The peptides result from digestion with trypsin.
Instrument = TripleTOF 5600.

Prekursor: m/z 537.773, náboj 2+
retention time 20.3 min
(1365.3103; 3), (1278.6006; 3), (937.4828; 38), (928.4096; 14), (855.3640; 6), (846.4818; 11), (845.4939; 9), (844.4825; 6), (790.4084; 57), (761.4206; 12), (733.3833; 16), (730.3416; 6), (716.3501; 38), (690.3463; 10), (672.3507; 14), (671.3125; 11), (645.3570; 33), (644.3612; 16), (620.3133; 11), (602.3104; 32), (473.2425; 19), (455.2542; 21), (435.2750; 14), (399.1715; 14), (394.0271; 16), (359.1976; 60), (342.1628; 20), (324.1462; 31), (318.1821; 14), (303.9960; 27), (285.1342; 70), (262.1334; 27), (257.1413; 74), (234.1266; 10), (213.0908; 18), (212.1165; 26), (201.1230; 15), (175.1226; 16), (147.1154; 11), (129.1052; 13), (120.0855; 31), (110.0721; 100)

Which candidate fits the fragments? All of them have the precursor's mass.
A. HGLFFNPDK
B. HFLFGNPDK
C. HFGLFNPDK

C

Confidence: high
Matched peaks:
| m/z | ion |
|---|---|
| 110.07 | imm. H |
| 147.12 | y1 |
| 257.14 | a2 |
| 285.13 | b2 |
| 318.18 | internal FGL |
| 324.15 | b3-18 |
| 342.16 | b3 |
| 359.20 | y3 |
| 473.24 | y4 |
| 602.31 | b5 |
| 620.31 | y5 |
| 716.35 | b6 |
| 733.38 | y6 |
| 790.41 | y7 |
| 937.48 | y8 |